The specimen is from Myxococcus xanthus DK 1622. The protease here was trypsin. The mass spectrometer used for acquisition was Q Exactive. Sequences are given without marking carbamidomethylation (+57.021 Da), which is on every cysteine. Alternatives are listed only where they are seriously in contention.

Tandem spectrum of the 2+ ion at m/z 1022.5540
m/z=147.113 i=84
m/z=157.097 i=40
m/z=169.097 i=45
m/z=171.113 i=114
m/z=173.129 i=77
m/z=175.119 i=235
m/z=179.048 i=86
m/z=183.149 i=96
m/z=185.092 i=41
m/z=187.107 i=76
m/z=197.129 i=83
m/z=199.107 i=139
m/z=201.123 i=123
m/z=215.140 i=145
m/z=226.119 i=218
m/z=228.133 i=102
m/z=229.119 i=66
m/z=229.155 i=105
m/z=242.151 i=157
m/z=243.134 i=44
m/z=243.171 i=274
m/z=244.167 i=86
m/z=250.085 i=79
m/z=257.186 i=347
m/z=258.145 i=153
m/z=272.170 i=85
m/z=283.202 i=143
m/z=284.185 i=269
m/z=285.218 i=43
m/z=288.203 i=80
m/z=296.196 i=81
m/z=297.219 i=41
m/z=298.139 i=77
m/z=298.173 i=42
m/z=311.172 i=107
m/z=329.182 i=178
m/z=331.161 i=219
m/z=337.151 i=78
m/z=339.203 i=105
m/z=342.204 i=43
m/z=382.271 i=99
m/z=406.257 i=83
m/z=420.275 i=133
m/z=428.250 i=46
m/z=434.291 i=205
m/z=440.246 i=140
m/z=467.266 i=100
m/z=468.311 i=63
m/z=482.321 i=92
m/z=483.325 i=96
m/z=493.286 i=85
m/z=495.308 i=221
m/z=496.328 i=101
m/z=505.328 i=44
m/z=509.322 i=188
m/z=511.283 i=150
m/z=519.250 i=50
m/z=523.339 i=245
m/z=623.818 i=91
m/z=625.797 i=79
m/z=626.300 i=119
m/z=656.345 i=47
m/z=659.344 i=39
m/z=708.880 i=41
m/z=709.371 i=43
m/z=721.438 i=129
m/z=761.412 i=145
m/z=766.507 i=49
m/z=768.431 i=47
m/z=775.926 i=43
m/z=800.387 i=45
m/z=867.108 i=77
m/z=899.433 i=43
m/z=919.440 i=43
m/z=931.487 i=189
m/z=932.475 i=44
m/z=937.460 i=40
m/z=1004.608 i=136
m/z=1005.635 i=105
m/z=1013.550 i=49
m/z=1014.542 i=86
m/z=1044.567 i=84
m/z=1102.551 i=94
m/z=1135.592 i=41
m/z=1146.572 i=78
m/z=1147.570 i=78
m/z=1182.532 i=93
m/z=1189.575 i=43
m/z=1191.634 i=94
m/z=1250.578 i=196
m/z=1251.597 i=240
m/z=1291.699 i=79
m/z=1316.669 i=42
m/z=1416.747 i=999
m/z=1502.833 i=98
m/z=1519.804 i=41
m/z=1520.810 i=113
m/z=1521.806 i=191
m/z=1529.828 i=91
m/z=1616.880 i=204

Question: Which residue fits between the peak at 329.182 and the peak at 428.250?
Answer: Here the gap is 99.068, a match for valine (V) with its residue mass of 99.068.

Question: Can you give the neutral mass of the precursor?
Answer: First m/z − 1.00728, then × 2: 2043.093 Da.

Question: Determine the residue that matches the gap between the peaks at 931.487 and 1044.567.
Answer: The gap amounts to 113.080; the matching residue is leucine or isoleucine (L/I) at residue mass 113.084.

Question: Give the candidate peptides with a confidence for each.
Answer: SLGAVSLPQFLGLLEQSER
Certainty: very high
Alternative assignments: none in contention

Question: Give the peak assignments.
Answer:
- 175.119: y1
- 519.250: y4
- 931.487: y8
- 1044.567: y9
- 1191.634: y10
- 1416.747: y12
- 708.880: y12++
- 1529.828: y13
- 1616.880: y14
- 201.123: b2
- 258.145: b3
- 329.182: b4
- 428.250: b5
- 311.172: b4-H2O
- 173.129: a2
- 1013.550: prec-H2O++
- 228.133: int. GAV
- 242.151: int. LGA
- 339.203: int. LPQ

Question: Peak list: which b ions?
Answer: b2, b3, b4 and b5.